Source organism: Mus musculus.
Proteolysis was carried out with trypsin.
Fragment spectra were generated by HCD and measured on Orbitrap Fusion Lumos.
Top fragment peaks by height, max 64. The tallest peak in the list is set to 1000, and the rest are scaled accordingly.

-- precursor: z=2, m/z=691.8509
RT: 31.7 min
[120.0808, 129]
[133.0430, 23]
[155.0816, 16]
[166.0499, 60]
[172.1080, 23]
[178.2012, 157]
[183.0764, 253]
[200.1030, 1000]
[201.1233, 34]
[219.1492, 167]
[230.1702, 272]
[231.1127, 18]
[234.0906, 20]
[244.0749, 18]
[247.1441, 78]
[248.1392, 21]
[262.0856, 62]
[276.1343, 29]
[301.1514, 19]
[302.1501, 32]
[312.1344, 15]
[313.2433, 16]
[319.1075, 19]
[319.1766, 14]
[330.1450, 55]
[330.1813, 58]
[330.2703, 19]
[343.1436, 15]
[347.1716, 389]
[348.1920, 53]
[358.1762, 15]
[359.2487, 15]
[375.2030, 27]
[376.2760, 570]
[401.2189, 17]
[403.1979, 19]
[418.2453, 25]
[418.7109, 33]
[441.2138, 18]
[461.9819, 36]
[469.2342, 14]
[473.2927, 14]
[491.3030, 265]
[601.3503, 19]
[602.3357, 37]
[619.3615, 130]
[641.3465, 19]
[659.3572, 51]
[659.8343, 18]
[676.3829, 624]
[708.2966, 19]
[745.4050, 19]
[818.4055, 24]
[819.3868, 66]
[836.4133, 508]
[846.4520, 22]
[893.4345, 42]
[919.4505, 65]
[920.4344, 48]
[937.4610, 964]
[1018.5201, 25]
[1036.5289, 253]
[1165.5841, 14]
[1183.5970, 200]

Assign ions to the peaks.
376.2760 (y1 +K(tmt)), 491.3030 (y2 +D), 619.3615 (y3 +Q), 676.3829 (y4 +G), 836.4133 (y5 +C(cam)), 418.7109 (y5 2+), 937.4610 (y6 +T), 469.2342 (y6 2+), 1036.5289 (y7 +V), 1183.5970 (y8 +F), 200.1030 (b2 +AQ), 347.1716 (b3 +F), 359.2487 (y1-NH3), 473.2927 (y2-H2O), 601.3503 (y3-H2O), 602.3357 (y3-NH3), 659.3572 (y4-NH3), 818.4055 (y5-H2O), 819.3868 (y5-NH3), 919.4505 (y6-H2O), 920.4344 (y6-NH3), 1018.5201 (y7-H2O), 1165.5841 (y8-H2O), 183.0764 (b2-NH3), 330.1450 (b3-NH3), 172.1080 (a2), 319.1766 (a3), 201.1233 (VT internal), 219.1492 (FV-CO internal), 234.0906 (TC(cam)-CO internal), 244.0749 (TC(cam)-H2O internal), 247.1441 (FV internal), 248.1392 (QF-CO internal), 262.0856 (TC(cam) internal), 276.1343 (QF internal), 319.1075 (TC(cam)G internal), 330.1813 (FVT-H2O internal), 348.1920 (FVT internal), 375.2030 (QFV internal), 120.0808 (imm(F)), 133.0430 (imm(C(cam))), 230.1702 (tag ion)

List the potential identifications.
  AQFVTC(cam)GQDK(tmt) [99%]